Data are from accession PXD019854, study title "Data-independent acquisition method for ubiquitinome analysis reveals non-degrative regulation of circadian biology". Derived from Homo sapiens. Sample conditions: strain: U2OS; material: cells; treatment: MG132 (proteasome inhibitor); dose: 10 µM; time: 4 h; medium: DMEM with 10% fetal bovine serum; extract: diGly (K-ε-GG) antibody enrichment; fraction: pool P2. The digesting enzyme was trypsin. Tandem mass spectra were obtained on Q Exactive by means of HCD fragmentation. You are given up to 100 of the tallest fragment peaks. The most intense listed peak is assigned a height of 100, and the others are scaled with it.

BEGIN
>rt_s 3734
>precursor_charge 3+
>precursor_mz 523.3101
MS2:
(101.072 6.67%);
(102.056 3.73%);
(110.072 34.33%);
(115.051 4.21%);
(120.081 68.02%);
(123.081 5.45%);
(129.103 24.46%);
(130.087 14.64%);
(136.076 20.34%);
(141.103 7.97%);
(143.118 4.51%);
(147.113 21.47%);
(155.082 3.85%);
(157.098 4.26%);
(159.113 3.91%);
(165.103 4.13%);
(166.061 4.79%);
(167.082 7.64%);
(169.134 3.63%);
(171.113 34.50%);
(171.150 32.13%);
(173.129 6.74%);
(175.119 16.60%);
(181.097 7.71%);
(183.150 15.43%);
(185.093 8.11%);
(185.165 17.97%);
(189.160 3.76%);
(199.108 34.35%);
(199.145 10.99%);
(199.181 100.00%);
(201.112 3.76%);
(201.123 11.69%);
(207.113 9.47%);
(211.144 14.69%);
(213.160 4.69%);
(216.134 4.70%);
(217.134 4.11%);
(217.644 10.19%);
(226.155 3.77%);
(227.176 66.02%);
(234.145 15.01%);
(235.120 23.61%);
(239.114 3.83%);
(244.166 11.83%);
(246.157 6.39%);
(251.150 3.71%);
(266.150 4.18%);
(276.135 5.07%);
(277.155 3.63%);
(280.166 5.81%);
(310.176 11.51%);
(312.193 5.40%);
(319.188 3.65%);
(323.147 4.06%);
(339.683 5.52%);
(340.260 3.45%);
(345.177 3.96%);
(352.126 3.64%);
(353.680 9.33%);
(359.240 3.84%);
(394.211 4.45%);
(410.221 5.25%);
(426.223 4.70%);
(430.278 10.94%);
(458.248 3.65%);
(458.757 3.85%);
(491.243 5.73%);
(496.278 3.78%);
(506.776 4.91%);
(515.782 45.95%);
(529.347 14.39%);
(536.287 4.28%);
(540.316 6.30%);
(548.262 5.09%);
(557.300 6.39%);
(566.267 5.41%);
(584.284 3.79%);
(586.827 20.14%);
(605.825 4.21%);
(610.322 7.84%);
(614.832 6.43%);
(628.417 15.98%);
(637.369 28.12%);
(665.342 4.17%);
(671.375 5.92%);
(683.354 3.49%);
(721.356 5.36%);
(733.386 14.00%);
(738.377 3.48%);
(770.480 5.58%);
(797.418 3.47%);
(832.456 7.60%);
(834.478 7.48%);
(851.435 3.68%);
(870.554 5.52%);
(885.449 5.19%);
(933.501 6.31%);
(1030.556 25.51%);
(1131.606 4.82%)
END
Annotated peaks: immonium Q = 101.072, immonium E = 102.056, y1-H2O = 129.103, y1-NH3 = 130.087, y1 = 147.113, a2 = 199.181, y2-H2O = 216.134, b2 = 227.176, y2 = 234.145, internal-LPT = 312.193, b3 = 340.260, y3-H2O = 345.177, y10 3+ = 410.221, y7-H2O 2+ = 458.248, y4 = 491.243, internal-PTPTV = 496.278, y8-H2O 2+ = 506.776, y8 2+ = 515.782, internal-PTVK(gg) = 540.316, y9-H2O 2+ = 557.300, y10-H2O 2+ = 605.825, y10 2+ = 614.832, y11 2+ = 671.375, y5 = 733.386, internal-PTVK(gg)QE = 797.418, y6 = 832.456, y7 = 933.501, y8 = 1030.556, y9 = 1131.606
Shortlist:
- LLLPTPTVK(gg)QESK [almost certain, 99%]
Modified residues: a diglycine remnant of ubiquitin on K9; Calculated mass: 1566.8981 Da; Error: +6.6 ppm; Cleavages seen: 10 of 12; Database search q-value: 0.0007; Organism: Homo sapiens; Neutral mass: 1566.908 Da